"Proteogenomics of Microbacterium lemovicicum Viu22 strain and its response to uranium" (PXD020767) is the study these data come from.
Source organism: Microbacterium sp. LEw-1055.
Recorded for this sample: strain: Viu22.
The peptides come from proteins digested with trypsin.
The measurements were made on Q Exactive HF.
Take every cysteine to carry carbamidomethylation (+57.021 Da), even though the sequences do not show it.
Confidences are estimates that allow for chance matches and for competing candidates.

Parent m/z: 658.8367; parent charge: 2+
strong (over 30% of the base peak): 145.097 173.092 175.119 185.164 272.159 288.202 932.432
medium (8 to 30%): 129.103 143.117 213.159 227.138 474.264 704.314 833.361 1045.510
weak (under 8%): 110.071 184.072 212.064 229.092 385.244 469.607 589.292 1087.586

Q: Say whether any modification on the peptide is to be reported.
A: Negative.

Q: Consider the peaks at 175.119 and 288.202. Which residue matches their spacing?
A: The distance between the peaks is 113.083, which fits the residue mass of leucine or isoleucine (L/I), 113.084.

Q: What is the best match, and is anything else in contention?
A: TAVIVEDDADLR 99%

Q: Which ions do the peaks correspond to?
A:
mz,ion
175.119,y1
288.202,y2
474.264,y4
589.292,y5
704.314,y6
833.361,y7
932.432,y8
1045.510,y9
173.092,b2
272.159,b3
385.244,b4
145.097,a2
185.164,int(VI-CO)
213.159,int(VI)